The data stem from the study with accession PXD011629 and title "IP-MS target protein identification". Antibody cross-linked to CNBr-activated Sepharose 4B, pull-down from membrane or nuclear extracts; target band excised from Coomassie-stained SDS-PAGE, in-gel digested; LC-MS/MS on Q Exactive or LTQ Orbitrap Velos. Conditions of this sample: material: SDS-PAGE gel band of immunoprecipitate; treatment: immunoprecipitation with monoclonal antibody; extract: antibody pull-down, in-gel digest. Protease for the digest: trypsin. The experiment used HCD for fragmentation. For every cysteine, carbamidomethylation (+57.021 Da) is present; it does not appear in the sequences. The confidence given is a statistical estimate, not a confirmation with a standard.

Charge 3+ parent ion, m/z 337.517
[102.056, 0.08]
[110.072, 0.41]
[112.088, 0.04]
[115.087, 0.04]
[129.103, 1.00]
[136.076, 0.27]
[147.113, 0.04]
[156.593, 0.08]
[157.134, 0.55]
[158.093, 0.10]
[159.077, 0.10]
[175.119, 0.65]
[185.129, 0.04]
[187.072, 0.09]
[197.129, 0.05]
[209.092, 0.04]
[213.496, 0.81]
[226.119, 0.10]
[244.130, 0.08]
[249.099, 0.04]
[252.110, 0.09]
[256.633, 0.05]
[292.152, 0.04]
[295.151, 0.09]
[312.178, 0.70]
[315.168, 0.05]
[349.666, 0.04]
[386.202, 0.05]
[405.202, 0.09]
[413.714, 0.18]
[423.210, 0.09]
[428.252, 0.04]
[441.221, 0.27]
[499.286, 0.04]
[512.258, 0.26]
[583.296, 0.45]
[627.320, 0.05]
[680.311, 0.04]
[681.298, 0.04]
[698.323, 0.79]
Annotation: 102.056 imm E, 110.072 imm H, 112.088 imm R-NH3, 156.593 y2²⁺, 157.134 a2, 158.093 y1-NH3, 159.077 int DA-CO, 175.119 y1, 185.129 b2, 187.072 int DA, 244.130 int KD, 256.633 y4²⁺, 292.152 y5²⁺, 295.151 y2-NH3, 312.178 y2, 315.168 int KDA, 349.666 y6²⁺, 386.202 int KDAA, 405.202 y7-NH3²⁺, 413.714 y7²⁺, 423.210 y3-H2O, 428.252 b4, 441.221 y3, 499.286 b5, 512.258 y4, 583.296 y5, 680.311 y6-H2O, 681.298 y6-NH3, 698.323 y6
Peptide candidates: {"ALKDAAEHR": 0.99}
Molecular formula: C42H71N15O14 | Calculated monoisotopic mass: 1009.5305 Da | Backbone bonds with an ion: 7 of 8 | Residues whose order the peaks leave open: A1-L2